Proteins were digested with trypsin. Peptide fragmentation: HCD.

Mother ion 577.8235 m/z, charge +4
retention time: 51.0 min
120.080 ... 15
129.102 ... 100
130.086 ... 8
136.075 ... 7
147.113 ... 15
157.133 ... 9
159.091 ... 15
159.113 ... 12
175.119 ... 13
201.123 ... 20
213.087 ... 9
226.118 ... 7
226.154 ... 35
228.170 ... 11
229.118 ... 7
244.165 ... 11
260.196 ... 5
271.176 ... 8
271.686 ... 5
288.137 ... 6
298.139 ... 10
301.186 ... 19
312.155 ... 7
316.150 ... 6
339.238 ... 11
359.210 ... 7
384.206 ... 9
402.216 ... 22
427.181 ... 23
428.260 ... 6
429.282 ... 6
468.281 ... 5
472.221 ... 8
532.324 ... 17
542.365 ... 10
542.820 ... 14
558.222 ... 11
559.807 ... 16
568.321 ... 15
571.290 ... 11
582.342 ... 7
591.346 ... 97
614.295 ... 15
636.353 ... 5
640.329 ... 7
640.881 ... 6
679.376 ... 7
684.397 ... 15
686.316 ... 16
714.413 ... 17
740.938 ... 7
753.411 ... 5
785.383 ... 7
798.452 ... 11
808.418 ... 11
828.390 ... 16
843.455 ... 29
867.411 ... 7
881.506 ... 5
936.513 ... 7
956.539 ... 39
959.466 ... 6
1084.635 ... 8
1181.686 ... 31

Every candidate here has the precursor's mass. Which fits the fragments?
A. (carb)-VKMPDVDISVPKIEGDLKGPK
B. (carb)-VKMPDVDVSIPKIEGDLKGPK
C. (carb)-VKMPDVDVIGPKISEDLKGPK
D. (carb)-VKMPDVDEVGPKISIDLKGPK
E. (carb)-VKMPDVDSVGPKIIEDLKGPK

A
The b and y ions that match come to 22 for A, 20 for B, 13 for C, 13 for D and 13 for E.

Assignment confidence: confident, 99%
Peak assignments: y1+ (147.113); y2+ (244.165); y3+ (301.186); y4+ (429.282); y5+ (542.365); y5++ (271.686); y7+ (714.413); y8+ (843.455); y9+ (956.539); y10+ (1084.635); y10++ (542.820); y11+ (1181.686); y11++ (591.346); y12++ (640.881); y13++ (684.397); y14++ (740.938); y15++ (798.452); y18+++ (636.353); b2+ (271.176); b3+ (402.216); b5+ (614.295); b7+ (828.390); y1-H2O+ (129.102); y1-NH3+ (130.086); y2-H2O+ (226.154); y11-H2O++ (582.342); b3-H2O+ (384.206); int IS (201.123); int PD (213.087); int DI (229.118); int DIS-H2O (298.139); int PDV (312.155); int DIS (316.150); int PKI (339.238); int PDVD (427.181); int PKIE (468.281); int KMPD (472.221); int PKIEGD (640.329)